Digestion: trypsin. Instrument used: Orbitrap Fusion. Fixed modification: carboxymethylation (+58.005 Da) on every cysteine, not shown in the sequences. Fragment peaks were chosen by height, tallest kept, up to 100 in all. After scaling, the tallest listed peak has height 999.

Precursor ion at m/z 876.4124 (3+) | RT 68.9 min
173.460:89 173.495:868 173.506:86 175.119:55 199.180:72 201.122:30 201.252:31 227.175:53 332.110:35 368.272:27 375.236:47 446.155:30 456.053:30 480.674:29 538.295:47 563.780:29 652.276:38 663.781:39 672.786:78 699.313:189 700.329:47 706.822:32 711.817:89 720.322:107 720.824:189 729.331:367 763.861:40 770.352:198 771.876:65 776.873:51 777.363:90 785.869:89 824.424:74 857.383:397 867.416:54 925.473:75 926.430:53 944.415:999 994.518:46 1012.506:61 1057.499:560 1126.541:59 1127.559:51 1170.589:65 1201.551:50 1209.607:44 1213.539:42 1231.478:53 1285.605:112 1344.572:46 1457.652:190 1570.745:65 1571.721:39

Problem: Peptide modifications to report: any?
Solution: No reportable modification.

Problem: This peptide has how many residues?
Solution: 24 residues.

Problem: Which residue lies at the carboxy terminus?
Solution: It is arginine (R).

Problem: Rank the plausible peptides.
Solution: LLTSHTGNTSNSEDILSSACYTVR
Confidence: 0.99
Alternatives: none

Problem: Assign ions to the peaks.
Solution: 944.415 y(8)+; 1057.499 y(9)+; 857.383 y(7)+; 729.331 b(14)++; 770.352 y(6)+; 1457.652 b(14)+; 699.313 y(5)+; 720.824 b(14)-NH3++; 1285.605 y(11)+; 720.322 b(14)-H2O++; 777.363 b(15)-NH3++; 785.869 b(15)++; 925.473 b(9)+; 824.424 b(8)+; 199.180 a(2)+; 1170.589 y(10)+; 1570.745 b(15)+; 1012.506 b(10)+; 1126.541 b(11)+; 175.119 y(1)+; 227.175 b(2)+; 776.873 b(15)-H2O++; 538.295 y(4)+; 375.236 y(3)+; 332.110 int SED; 201.122 int LS; 446.155 int NSED; 563.780 b(11)++

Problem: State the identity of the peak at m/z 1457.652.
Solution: For m/z 1457.652, the assignment is b(14)+: the first 14 residues (LLTSHTGNTSNSED), charge 1+.

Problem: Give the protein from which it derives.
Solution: Plakophilin-1 (PKP1, A0A8D0MVV2), residues 639 to 662.